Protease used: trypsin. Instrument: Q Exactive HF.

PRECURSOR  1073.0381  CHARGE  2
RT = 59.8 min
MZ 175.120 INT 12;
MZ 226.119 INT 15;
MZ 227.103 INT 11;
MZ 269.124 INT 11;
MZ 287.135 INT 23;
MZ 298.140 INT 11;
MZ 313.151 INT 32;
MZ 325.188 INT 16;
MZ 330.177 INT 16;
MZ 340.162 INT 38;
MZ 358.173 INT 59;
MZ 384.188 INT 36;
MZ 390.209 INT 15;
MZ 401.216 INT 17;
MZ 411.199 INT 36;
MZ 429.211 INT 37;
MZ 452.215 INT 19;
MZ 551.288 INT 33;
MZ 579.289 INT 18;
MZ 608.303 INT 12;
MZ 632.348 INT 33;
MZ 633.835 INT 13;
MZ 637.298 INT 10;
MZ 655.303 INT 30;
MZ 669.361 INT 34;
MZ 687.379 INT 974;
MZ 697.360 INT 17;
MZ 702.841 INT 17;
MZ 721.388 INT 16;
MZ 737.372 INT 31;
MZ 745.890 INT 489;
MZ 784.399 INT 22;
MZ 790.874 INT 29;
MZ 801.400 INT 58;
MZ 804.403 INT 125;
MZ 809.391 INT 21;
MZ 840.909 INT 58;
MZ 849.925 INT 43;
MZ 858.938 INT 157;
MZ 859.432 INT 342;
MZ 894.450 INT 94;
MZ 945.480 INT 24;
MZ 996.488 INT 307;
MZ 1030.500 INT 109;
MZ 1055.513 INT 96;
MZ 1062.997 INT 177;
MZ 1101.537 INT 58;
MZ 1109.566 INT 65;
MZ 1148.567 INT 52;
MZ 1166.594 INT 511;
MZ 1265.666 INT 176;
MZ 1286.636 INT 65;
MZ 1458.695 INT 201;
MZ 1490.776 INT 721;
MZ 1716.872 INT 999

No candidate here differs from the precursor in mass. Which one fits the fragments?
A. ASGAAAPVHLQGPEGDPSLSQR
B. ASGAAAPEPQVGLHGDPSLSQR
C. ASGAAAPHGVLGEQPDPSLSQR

The answer is ASGAAAPEPQVGLHGDPSLSQR, option B.

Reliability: 0.99
Fragment annotation:
* 175.120 = y1
* 226.119 = PQ internal
* 227.103 = PE internal
* 269.124 = b4-H2O
* 287.135 = b4
* 298.140 = APE internal
* 325.188 = PQV internal
* 330.177 = a5
* 340.162 = b5-H2O
* 358.173 = b5
* 390.209 = y3
* 401.216 = a6
* 411.199 = b6-H2O
* 429.211 = b6
* 452.215 = PEPQ internal
* 608.303 = PEPQVG internal
* 632.348 = PQVGLH internal
* 637.298 = b8-H2O
* 655.303 = b8
* 669.361 = y6-H2O
* 687.379 = y6
* 697.360 = y13++
* 737.372 = y14-NH3++
* 745.890 = y14++
* 784.399 = y7-H2O
* 801.400 = y15-H2O++
* 849.925 = y16-H2O++
* 858.938 = y16++
* 859.432 = y8
* 894.450 = y17++
* 996.488 = y9
* 1109.566 = y10
* 1148.567 = y11-H2O
* 1166.594 = y11
* 1265.666 = y12
* 1286.636 = b14
* 1458.695 = b16
* 1490.776 = y14
* 1716.872 = y16